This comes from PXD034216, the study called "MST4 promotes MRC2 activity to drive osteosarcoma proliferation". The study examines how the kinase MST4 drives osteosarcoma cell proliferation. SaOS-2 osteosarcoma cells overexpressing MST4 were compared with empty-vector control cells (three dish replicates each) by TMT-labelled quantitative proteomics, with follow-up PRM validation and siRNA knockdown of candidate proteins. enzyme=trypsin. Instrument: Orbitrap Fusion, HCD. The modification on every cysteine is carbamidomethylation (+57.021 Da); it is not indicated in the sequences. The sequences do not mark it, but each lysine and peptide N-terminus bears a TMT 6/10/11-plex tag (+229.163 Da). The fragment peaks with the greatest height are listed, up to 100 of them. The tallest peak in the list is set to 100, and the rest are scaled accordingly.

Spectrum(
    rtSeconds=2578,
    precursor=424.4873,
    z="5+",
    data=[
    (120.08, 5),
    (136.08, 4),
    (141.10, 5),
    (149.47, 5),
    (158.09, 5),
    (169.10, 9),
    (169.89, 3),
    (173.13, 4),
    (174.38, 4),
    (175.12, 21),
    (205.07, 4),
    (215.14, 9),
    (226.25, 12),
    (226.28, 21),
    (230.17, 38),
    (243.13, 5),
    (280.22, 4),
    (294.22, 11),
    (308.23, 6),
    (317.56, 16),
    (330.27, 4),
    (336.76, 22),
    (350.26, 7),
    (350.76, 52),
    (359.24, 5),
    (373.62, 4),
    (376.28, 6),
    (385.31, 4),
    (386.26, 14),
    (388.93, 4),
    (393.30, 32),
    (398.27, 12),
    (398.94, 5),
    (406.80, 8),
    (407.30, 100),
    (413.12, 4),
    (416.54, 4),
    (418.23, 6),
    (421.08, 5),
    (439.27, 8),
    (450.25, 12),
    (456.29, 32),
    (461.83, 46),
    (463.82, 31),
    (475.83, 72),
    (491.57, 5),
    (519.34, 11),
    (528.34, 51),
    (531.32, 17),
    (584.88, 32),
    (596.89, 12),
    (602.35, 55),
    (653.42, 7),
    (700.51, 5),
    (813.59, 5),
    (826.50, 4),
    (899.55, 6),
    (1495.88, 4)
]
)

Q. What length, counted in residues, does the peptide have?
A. 12 residues long.

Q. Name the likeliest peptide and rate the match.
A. KLIHLEIKPAIR [99%]

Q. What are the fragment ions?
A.
- 141.10: int. PA-CO
- 158.09: y1-NH3+
- 169.10: int. PA
- 175.12: y1+
- 215.14: int. LE-CO
- 230.17: tag ion
- 243.13: int. LE
- 294.22: b1++
- 317.56: b4+++
- 350.76: b2++
- 359.24: y3+
- 398.27: b6+++
- 407.30: b3++
- 421.08: precursor-NH3^5
- 439.27: y4-NH3+
- 456.29: y4+
- 463.82: y6++
- 475.83: b4++
- 519.34: y7-H2O++
- 528.34: y7++
- 584.88: y8++
- 596.89: b6++
- 653.42: y9++
- 700.51: b2+
- 813.59: b3+

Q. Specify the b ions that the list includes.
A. b1, b2, b3, b4 and b6.

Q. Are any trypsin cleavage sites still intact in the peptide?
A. Missed after K1; count 1.